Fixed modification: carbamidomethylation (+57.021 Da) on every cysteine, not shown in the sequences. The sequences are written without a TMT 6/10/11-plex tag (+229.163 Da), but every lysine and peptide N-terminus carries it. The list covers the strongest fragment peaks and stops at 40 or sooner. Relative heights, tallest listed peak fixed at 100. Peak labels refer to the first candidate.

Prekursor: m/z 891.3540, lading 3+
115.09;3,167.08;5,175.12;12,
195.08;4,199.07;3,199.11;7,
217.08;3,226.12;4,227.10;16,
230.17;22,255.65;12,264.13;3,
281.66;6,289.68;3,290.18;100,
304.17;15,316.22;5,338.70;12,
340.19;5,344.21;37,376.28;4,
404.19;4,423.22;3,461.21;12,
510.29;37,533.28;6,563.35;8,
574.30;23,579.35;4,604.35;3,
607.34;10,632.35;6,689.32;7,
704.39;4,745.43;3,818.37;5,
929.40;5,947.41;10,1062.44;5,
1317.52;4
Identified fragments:
y1 +R: 175.12
y4 +GGD: 404.19
y5 +G: 461.21
y6 +L: 574.30
y7 +D: 689.32
y8 +E: 818.37
y9 +E: 947.41
y10 +D: 1062.44
b1 +N: 344.21
y9-H2O: 929.40
y13-H3PO4: 1317.52
b3-H3PO4: 510.29
b4-H3PO4: 607.34
b5-H3PO4: 704.39
a1: 316.22
int(PT): 199.11
intact tag: 230.17
First choice: NPS[Phospho]PPPPTCGS[Phospho]EDEEDLGGGDR
Probability correct: 85%
Runners-up: NPS[Phospho]PPPPT[Phospho]CGSEDEEDLGGGDR (prob. 15%)
Positional isomers that this scan does not fully resolve.
Modifications: phosphorylation on S3 and phosphorylation on S11
Elemental formula: C99[13C]4H161N28[15N]O48P2S
Theoretical neutral mass: 2671.0349 Da
Explained intensity: 47%
Backbone bonds with an ion: 9 of 21
Species: Mus musculus
Observed mass: 2671.040 Da
Stretches of unproven order: P2-E12, G19-D21

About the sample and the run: Species of origin: Mus musculus.